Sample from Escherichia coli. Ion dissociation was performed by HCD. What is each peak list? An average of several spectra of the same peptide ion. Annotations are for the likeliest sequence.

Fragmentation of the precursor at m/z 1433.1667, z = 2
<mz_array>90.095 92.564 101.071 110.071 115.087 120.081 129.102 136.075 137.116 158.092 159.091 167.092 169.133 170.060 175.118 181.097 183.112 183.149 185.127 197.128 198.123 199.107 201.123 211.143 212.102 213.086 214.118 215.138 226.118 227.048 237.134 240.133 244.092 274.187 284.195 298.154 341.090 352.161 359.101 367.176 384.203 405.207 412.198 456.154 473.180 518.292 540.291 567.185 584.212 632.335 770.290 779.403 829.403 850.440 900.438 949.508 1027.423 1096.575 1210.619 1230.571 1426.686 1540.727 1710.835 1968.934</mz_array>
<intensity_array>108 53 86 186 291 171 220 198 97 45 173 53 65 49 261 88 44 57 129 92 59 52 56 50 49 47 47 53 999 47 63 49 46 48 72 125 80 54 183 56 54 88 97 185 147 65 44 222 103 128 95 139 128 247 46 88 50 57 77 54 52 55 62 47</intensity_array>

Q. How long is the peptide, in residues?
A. Its length is 24 residues.

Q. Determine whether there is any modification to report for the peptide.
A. Yes. Mods: cyclised carbamidomethylation on C1.

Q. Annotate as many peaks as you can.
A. 175.12 (y1 +R), 405.21 (y3 +TE), 518.29 (y4 +L), 632.34 (y5 +N), 779.40 (y6 +F), 850.44 (y7 +A), 949.51 (y8 +V), 1096.58 (y9 +F), 1210.62 (y10 +N), 1426.69 (y12 +SE), 1540.73 (y13 +N), 1710.84 (y15 +GL), 359.10 (b3 +C[+39.9949]TN), 456.15 (b4 +P), 584.21 (b5 +Q), 770.29 (b6 +W), 1027.42 (b8 +KE), 158.09 (y1-NH3), 227.05 (b2-H2O), 341.09 (b3-H2O), 567.19 (b5-NH3), 412.20 (int. PQW), 540.29 (int. PQWK), 101.07 (Imm-Q), 120.08 (Imm-F), 159.09 (Imm-W)

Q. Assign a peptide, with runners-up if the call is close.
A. C[+39.9949]TNPQWKEQGLNSENFVAFNLTER - 99%

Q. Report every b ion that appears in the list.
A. b3, b4, b5, b6 and b8.

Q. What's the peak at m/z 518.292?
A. The ion y4 accounts for m/z 518.292: the last 4 residues (LTER), charge 1+.

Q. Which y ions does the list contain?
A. y1, y3, y4, y5, y6, y7, y8, y9, y10, y12, y13 and y15.